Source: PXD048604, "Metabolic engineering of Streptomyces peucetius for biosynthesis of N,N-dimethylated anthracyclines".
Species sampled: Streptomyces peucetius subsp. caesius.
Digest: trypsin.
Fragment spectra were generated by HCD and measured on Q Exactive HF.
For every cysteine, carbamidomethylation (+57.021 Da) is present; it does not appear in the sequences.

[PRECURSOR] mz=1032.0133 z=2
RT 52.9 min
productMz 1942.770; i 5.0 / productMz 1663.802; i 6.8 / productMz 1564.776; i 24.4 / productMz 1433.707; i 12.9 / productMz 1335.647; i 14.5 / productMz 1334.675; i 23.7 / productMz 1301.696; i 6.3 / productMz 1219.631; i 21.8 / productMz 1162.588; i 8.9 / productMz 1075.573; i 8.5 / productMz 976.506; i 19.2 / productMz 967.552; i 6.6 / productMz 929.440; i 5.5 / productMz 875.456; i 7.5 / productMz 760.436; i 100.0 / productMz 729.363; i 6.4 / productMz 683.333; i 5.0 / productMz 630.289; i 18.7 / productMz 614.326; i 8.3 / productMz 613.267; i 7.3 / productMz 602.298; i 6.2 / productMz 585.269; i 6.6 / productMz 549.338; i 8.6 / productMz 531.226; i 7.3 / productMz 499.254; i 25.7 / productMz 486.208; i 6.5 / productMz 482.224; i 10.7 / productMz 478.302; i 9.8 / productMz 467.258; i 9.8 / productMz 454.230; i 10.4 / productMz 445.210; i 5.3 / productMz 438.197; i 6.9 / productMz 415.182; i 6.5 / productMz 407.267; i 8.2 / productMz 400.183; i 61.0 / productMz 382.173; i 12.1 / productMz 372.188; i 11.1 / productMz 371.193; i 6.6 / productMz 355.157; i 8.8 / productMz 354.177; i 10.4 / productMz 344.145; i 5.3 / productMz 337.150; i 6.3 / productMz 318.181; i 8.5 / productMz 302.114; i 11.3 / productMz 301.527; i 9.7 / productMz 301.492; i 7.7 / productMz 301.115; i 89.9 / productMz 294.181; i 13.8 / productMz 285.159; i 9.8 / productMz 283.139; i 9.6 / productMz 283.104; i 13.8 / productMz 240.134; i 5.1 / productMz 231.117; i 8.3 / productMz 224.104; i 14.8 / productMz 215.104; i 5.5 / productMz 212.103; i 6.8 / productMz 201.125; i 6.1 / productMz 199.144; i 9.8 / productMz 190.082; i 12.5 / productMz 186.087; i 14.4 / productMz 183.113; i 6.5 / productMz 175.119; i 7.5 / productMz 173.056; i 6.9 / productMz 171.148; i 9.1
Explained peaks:
* 294.181 = y2 +FK
* 407.267 = y3 +L
* 478.302 = y4 +A
* 549.338 = y5 +A
* 760.436 = y7 +PN
* 875.456 = y8 +D
* 976.506 = y9 +T
* 1075.573 = y10 +V
* 1162.588 = y11 +S
* 1219.631 = y12 +G
* 1334.675 = y13 +N[+0.9840]
* 1433.707 = y14 +V
* 1564.776 = y15 +M
* 173.056 = b2 +DG
* 301.115 = b3 +Q
* 400.183 = b4 +V
* 499.254 = b5 +V
* 630.289 = b6 +M
* 729.363 = b7 +V
* 283.104 = b3-H2O
* 382.173 = b4-H2O
* 482.224 = b5-NH3
* 613.267 = b6-NH3
* 372.188 = a4
* 602.298 = a6
* 171.148 = int VV-CO
* 183.113 = int VT-H2O
* 186.087 = int GQ
* 199.144 = int VV
* 201.125 = int VT
* 212.103 = int PN
* 215.104 = int VN[+0.9840]
* 231.117 = int VM
* 283.139 = int PNA
* 354.177 = int PNAA
* 445.210 = int VMVN[+0.9840]
* 467.258 = int PNAAL
* 614.326 = int PNAALF
Peptide: DGQVVMVN[+0.9840]GSVTDPNAALFK (99%)
Theoretical neutral mass: 2062.0041 Da; Order not shown by the fragments: D1-G2, P14-N15, F19-K20